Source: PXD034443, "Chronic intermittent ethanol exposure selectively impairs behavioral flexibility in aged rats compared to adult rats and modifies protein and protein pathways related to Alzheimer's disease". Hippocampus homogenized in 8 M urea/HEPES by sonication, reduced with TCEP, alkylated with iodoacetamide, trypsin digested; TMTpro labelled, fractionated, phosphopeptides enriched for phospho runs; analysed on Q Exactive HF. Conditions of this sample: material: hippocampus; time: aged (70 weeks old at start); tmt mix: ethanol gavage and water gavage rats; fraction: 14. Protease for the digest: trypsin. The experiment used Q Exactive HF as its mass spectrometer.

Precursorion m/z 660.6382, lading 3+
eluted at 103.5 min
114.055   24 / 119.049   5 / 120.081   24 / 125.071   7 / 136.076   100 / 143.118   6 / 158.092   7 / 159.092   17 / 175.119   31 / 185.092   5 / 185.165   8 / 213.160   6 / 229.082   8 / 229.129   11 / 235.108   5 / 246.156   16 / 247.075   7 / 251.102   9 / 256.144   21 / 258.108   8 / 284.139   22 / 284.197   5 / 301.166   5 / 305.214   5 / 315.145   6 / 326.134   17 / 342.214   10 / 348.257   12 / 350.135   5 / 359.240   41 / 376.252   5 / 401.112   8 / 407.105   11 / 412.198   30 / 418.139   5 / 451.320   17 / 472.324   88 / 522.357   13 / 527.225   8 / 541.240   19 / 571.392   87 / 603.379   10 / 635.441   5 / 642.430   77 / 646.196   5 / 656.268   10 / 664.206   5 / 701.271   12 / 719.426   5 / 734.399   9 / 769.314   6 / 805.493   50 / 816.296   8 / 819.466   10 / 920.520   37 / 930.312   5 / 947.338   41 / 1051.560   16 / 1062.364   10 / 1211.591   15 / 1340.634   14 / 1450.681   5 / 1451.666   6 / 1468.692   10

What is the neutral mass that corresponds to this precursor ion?
1978.893 Da, the result of (m/z minus 1.00728) times 3.

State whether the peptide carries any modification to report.
Yes. What should be reported: acetylation on the N-terminus and carbamidomethylation on C7.

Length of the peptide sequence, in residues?
Length: 16 residues.

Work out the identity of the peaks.
y1 = 175.119 | y2 = 246.156 | y3 = 359.240 | y4 = 472.324 | y5 = 571.392 | y6 = 642.430 | y7 = 805.493 | y8 = 920.520 | y9 = 1051.560 | y10 = 1211.591 | y11 = 1340.634 | y12 = 1468.692 | b1 = 114.055 | b2 = 229.082 | b3 = 326.134 | b6 = 769.314 | y1-NH3 = 158.092 | y2-NH3 = 229.129 | y3-NH3 = 342.214 | y12-H2O = 1450.681 | y12-NH3 = 1451.666 | internal-VI-CO = 185.165 | internal-VI = 213.160 | internal-YA = 235.108 | internal-MD = 247.075 | internal-PW-CO = 256.144 | internal-QE = 258.108 | internal-PW = 284.139 | internal-AVI = 284.197 | internal-WQ = 315.145 | internal-DYA = 350.135 | internal-C(cam)MD = 407.105 | internal-PWQ = 412.198 | internal-QEC(cam) = 418.139 | internal-DPWQ = 527.225 | internal-PWQE = 541.240 | internal-PWQEC(cam) = 701.271 | immonium Y = 136.076 | immonium W = 159.092

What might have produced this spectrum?
(ac)-ADPWQEC(cam)MDYAVILAR (99%)

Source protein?
Inositol monophosphatase 1 (Impa1, P97697), residues 2 to 17.